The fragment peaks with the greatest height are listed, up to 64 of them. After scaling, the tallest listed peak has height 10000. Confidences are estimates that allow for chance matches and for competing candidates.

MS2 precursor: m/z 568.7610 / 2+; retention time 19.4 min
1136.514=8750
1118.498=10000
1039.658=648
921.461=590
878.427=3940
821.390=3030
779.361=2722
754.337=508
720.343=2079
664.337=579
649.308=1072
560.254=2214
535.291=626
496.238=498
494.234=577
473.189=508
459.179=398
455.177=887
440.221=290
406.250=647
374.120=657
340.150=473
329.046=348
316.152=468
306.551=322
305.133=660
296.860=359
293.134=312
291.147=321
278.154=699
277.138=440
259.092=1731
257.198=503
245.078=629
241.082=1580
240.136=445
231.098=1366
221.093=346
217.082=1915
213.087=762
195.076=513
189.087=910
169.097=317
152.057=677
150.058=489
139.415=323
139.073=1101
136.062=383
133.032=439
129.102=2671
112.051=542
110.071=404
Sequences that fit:
#1 EEVDEEKKM [almost certain]
Chemical formula: C46H77N11O20S
Monoisotopic mass: 1135.5067 Da
Precursor mass error: +0.7 ppm
Share of listed intensity explained: 41%
Cleavages seen: 7 of 8
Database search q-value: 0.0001
Order not fixed by the main ion series: none
Assignments:
* 1136.514 = precursor
* 878.427 = y7
* 779.361 = y6
* 259.092 = b2
* 241.082 = b2-H2O
* 231.098 = a2
* 455.177 = b4-H2O
* 278.154 = y2
* 374.120 = int(DEE)
* 406.250 = y3
* 535.291 = y4
* 664.337 = y5
* 494.234 = b8++
* 473.189 = b4
* 150.058 = y1
* 340.150 = b3-H2O
Looks chimeric with: SEVTASSRHY (2+), giving b2 217.082, b3 316.152, y5 649.308, y6 720.343, y7 821.390

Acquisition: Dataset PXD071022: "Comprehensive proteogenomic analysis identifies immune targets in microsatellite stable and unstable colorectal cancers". The sample was obtained from Homo sapiens. Digestion protocol: none (no protease). Spectra were acquired on Orbitrap Ascend.